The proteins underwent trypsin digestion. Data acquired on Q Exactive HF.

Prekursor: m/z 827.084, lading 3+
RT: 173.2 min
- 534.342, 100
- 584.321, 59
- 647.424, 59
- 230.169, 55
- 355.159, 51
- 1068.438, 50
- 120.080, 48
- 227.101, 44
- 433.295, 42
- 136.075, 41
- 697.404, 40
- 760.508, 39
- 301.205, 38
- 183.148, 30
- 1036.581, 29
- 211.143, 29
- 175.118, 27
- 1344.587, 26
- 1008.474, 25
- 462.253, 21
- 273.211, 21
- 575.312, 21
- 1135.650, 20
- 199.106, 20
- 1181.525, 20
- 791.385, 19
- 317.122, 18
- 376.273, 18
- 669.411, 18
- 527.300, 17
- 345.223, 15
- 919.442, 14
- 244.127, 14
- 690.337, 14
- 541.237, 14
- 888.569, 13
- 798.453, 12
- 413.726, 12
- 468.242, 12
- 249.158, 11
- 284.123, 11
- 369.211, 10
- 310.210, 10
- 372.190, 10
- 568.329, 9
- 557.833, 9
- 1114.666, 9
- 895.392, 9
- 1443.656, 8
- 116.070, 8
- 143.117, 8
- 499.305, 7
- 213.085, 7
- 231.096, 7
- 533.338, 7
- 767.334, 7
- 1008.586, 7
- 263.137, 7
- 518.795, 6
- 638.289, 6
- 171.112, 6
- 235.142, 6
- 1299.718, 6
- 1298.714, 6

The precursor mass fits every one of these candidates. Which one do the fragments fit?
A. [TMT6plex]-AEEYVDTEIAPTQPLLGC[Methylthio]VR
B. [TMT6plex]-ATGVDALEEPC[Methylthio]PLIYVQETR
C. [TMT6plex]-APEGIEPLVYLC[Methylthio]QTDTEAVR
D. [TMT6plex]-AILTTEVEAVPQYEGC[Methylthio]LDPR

Option C. The matched b and y ions number 2 for A, 2 for B, 17 for C and 2 for D.

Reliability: 0.99
Annotated peaks:
* 175.118 = y_1
* 345.223 = y_3
* 575.312 = y_5
* 690.337 = y_6
* 791.385 = y_7
* 919.442 = y_8
* 1068.438 = y_9
* 1181.525 = y_10
* 1344.587 = y_11
* 1443.656 = y_12
* 301.205 = b_1
* 527.300 = b_3
* 584.321 = b_4
* 697.404 = b_5
* 1036.581 = b_8
* 1135.650 = b_9
* 1298.714 = b_10
* 273.211 = a_1
* 499.305 = a_3
* 669.411 = a_5
* 1008.586 = a_8
* 284.123 = internal PEG
* 310.210 = internal PLV
* 136.075 = immonium Y
* 230.169 = tag ion
* 1299.718 = b_10 isotope